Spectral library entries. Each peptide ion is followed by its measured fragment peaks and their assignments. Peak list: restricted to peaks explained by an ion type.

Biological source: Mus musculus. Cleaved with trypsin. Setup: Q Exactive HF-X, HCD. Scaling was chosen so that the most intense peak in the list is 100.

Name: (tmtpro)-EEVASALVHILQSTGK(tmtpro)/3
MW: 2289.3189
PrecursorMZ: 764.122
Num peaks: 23
110.07 100 immonium H
223.16 10 int HI-CO
237.14 7 int VH
251.15 9 int HI
451.33 11 y_1+
508.35 11 y_2+
563.31 8 b_2+
609.40 13 y_3+
620.85 33 b_9++
662.38 8 b_3+
677.40 12 b_10++
696.43 24 y_4+
733.41 8 b_4+
802.44 10 b_5-H2O+
807.46 11 y_5-NH3+
820.44 9 b_5+
824.49 13 y_5+
873.47 6 b_6-H2O+
891.48 35 b_6+
937.57 31 y_6+
1004.57 42 b_7+
1050.66 10 y_7+
1103.64 55 b_8+
Reliability: 0.99

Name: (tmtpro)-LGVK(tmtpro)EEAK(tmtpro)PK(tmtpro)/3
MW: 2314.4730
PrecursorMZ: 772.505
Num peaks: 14
305.22 35 whole tag
390.31 11 a_1+
418.30 25 b_1+
451.32 21 y_1+
475.32 10 b_2+
548.38 100 y_2+
574.39 12 b_3+
884.57 29 b_8++
949.61 14 y_9++
980.68 9 y_3+
1051.72 10 y_4+
1135.74 9 b_5+
1264.78 10 b_6+
1335.82 9 b_7+
Reliability: 0.99